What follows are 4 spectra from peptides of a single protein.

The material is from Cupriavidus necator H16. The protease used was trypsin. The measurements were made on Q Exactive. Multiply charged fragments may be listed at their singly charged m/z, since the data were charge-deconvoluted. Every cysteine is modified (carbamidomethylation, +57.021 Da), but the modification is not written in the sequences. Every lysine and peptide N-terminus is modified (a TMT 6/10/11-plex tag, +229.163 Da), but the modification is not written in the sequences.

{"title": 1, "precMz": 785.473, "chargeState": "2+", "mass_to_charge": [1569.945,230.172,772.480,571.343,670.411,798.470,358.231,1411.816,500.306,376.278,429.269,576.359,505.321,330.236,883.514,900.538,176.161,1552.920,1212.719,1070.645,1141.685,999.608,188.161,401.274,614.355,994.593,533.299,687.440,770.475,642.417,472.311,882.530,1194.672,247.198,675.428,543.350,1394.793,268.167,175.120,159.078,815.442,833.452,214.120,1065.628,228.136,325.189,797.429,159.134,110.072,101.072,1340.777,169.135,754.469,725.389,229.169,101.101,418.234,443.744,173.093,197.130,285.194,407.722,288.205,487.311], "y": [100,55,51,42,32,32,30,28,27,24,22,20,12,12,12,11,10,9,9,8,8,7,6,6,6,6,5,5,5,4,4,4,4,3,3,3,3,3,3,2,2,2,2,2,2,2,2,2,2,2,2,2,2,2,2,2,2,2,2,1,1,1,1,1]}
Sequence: QAAAVQPVAEK, 0.99
Ion assignments: {"y1": 376.278, "y2": 505.321, "y3": 576.359, "y4": 675.428, "y5": 772.480, "y6": 900.538, "y7": 999.608, "y8": 1070.645, "y9": 1141.685, "y10": 1212.719, "b1": 358.231, "b2": 429.269, "b3": 500.306, "b4": 571.343, "b5": 670.411, "b6": 798.470, "b8": 994.593, "b9": 1065.628, "b10": 1194.672, "y2-H2O": 487.311, "y5-H2O": 754.469, "y6-H2O": 882.530, "y6-NH3": 883.514, "a1": 330.236, "a2": 401.274, "a3": 472.311, "a4": 543.350, "a5": 642.417, "a6": 770.475, "precursor": 1569.945, "int PV-CO": 169.135, "int PV": 197.130, "int AAA": 214.120, "int VQ": 228.136, "int PVA": 268.167, "int VQP": 325.189, "imm Q": 101.072, "whole tag": 230.172}

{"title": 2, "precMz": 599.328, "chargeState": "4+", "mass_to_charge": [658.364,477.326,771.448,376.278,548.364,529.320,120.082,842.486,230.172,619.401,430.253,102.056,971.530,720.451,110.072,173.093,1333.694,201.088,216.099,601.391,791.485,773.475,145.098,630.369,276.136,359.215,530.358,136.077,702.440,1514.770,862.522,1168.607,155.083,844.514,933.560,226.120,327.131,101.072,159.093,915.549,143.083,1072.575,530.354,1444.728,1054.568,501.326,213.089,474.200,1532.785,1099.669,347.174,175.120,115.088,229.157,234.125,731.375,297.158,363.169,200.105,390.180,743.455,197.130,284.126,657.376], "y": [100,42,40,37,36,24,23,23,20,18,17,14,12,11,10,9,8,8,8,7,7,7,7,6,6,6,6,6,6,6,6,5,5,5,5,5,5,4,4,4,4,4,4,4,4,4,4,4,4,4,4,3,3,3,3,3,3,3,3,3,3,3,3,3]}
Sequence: Q(deam)AVEIAETNFQAAATAATK, 0.99
Ion assignments: {"y1": 376.278, "y2": 477.326, "y3": 548.364, "y4": 619.401, "y5": 720.451, "y6": 791.485, "y7": 862.522, "y8": 933.560, "b1": 359.215, "b2": 430.253, "b3": 529.320, "b4": 658.364, "b5": 771.448, "b6": 842.486, "b7": 971.530, "b8": 1072.575, "b10": 1333.694, "b12": 1532.785, "y3-H2O": 530.354, "y4-H2O": 601.391, "y5-H2O": 702.440, "y6-H2O": 773.475, "y7-H2O": 844.514, "y8-H2O": 915.549, "b8-H2O": 1054.568, "b9-H2O": 1168.607, "b11-NH3": 1444.728, "b12-H2O": 1514.770, "a3": 501.326, "a4": 630.369, "a5": 743.455, "int AA-CO": 115.088, "int AA": 143.083, "int AT-CO": 145.098, "int AT-H2O": 155.083, "int AT": 173.093, "int QA": 200.105, "int AE": 201.088, "int TN": 216.099, "int FQ": 276.136, "int FQA": 347.174, "int TNF": 363.169, "int NFQ": 390.180, "imm Q": 101.072, "imm E": 102.056, "imm F": 120.082, "whole tag": 230.172}

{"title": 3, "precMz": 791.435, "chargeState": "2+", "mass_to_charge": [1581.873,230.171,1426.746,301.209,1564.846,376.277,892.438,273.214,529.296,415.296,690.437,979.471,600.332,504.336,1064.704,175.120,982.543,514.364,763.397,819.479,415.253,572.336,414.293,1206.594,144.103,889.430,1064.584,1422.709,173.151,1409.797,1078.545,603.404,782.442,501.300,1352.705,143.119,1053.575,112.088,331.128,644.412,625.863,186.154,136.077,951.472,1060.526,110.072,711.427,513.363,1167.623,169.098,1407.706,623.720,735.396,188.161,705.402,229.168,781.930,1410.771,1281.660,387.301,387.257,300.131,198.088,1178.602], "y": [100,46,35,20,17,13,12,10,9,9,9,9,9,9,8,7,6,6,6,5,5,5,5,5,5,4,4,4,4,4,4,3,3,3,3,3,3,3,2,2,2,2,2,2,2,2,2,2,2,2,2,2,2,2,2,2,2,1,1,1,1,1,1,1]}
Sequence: ANNAYESVQK, 0.99
Ion assignments: {"y1": 376.277, "y2": 504.336, "y3": 603.404, "y4": 690.437, "y5": 819.479, "y6": 982.543, "y7": 1053.575, "y8": 1167.623, "y9": 1281.660, "b1": 301.209, "b2": 415.253, "b3": 529.296, "b4": 600.332, "b5": 763.397, "b6": 892.438, "b7": 979.471, "b8": 1078.545, "b9": 1206.594, "b8-H2O": 1060.526, "a1": 273.214, "a2": 387.257, "a3": 501.300, "a4": 572.336, "a5": 735.396, "a7": 951.472, "a9": 1178.602, "precursor": 1581.873, "int NNA": 300.131, "imm Y": 136.077, "whole tag": 230.171}

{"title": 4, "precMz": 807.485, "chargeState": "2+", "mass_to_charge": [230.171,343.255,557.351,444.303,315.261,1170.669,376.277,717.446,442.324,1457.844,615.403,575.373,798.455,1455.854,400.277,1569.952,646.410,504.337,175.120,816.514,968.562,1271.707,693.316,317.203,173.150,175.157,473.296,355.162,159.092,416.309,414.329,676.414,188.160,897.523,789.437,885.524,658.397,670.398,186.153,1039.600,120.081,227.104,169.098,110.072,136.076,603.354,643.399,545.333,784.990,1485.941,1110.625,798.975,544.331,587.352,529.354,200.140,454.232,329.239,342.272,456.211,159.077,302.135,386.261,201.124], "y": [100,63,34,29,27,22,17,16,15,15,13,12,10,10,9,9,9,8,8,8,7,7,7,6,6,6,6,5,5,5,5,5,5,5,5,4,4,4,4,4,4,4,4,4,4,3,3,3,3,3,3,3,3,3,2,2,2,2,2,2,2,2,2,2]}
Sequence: LTPEQVAAAQK, 0.99
Ion assignments: {"y1": 376.277, "y2": 504.337, "y3": 575.373, "y4": 646.410, "y5": 717.446, "y6": 816.514, "y9": 1170.669, "y10": 1271.707, "b1": 343.255, "b2": 444.303, "b4": 670.398, "b5": 798.455, "b6": 897.523, "b7": 968.562, "b8": 1039.600, "b9": 1110.625, "a1": 315.261, "a2": 416.309, "precursor-NH3++": 798.975, "int PE": 227.104, "int PEQ": 355.162, "int PEQV": 454.232, "int TPEQ": 456.211, "whole tag": 230.171}

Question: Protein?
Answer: Phasin (phaP1, Q0KBV4).

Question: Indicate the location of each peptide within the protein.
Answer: LTPEQVAAAQK (3-13), QAAAVQPVAEK (68-78), ANNAYESVQK (141-150), QAVEIAETNFQAAATAATK (154-172).

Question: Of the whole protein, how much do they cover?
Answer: Sequence coverage: 51/192 residues, 27%.